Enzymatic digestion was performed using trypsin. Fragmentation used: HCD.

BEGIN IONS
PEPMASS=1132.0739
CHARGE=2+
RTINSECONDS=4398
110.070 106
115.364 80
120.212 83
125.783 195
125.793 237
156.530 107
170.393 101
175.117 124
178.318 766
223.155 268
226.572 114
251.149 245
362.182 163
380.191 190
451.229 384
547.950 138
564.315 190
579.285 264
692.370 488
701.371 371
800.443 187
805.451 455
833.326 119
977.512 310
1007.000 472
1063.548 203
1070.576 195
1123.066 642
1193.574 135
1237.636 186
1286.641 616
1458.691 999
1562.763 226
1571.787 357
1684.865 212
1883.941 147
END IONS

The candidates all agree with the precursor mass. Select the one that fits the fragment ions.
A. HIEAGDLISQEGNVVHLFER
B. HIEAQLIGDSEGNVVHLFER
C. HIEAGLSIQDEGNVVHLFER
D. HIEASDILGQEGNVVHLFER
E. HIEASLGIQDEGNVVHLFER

B, HIEAQLIGDSEGNVVHLFER. Matched b and y ions by option: 13 for A, 21 for B, 13 for C, 13 for D and 13 for E.

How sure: 99%
Explained peaks: {"Imm-H": 110.070, "y1": 175.117, "a2": 223.155, "b2": 251.149, "b3-H2O": 362.182, "b3": 380.191, "b4": 451.229, "y4": 564.315, "b5": 579.285, "b6": 692.370, "y5": 701.371, "y6": 800.443, "b7": 805.451, "b9": 977.512, "y18^2+": 1007.000, "y19^2+": 1063.548, "y9": 1070.576, "p-H2O^2+": 1123.066, "b11": 1193.574, "y11": 1286.641, "y13": 1458.691, "b15": 1562.763, "y14": 1571.787, "y15": 1684.865, "y17": 1883.941}